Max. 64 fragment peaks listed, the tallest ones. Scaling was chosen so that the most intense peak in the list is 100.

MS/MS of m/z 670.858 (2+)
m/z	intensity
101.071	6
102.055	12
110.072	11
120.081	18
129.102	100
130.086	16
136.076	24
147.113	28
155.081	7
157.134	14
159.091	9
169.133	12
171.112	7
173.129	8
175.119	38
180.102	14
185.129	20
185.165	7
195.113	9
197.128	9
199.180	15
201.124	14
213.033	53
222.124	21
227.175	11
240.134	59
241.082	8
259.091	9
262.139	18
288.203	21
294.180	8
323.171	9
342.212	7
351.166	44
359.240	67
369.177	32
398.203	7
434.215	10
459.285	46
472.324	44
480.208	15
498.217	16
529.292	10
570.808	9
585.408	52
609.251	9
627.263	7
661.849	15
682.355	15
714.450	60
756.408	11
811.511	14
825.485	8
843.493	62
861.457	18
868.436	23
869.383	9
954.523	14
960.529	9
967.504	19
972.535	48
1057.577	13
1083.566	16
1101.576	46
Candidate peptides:
  (-17.03)-QKEEEELIALR (prob. 0.99)
PTMs: cyclisation to pyroglutamate on the N-terminus; Formula: C58H97N15O21; Share of listed intensity explained: 58%; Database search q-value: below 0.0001; Protein's organism: Danio rerio; Neutral mass: 1339.701 Da; Residues whose order the peaks leave open: Q1-K2
Assigned peaks: 359.240 -> y3; 843.493 -> y7; 714.450 -> y6; 240.134 -> b2; 585.408 -> y5; 972.535 -> y8; 1101.576 -> y9; 472.324 -> y4; 351.166 -> b3-18; 175.119 -> y1; 369.177 -> b3; 222.124 -> b2-18; 288.203 -> y2; 185.129 -> int(IA); 1083.566 -> y9-18; 498.217 -> b4; 480.208 -> b4-18; 661.849 -> parent-18^2+; 199.180 -> int(LI-28); 954.523 -> y8-18; 157.134 -> int(IA-28); 102.055 -> immonium E; 227.175 -> int(LI); 609.251 -> b5-18; 869.383 -> b7; 259.091 -> int(EE); 825.485 -> y7-18; 241.082 -> int(EE-18); 342.212 -> y3-17; 627.263 -> b5; 101.071 -> immonium Q

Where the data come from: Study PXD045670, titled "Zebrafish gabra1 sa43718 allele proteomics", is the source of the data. The analysed material came from Danio rerio. Sample details: material: whole brain homogenate. Cleaved with trypsin. Recorded on Q Exactive.